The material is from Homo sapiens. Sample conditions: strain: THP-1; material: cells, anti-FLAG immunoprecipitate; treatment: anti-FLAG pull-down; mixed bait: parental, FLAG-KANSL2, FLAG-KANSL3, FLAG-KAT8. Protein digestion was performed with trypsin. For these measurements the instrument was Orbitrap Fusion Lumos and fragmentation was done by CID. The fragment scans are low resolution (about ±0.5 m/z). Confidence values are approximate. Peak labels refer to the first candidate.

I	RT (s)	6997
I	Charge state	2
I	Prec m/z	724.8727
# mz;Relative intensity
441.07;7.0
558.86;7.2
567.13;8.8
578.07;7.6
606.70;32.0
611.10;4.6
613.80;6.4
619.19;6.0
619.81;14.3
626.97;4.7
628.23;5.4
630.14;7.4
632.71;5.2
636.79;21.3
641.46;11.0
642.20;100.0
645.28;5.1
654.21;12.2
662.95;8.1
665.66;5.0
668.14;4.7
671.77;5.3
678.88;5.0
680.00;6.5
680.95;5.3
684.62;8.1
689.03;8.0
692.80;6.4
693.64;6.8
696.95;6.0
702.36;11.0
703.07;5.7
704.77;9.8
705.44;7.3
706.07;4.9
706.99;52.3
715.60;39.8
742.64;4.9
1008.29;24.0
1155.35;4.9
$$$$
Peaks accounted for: 441.07 -> y4, 611.10 -> y6 +GI, 567.13 -> b2 +(tmtpro)-DF, 654.21 -> b3 +S, 1008.29 -> b7, 1155.35 -> b8 +F, 715.60 -> p-18^2
Possible sequences:
1) (tmtpro)-DFSPSGIFGAF (0.99)
Modifications: a TMTpro tag on the N-terminus; Calculated mass: 1447.7308 Da; Mass error: +0.0 ppm; Intensity explained: 20%; Bond coverage: 5 of 10; Species: Homo sapiens; Termini: one end was not made by the enzyme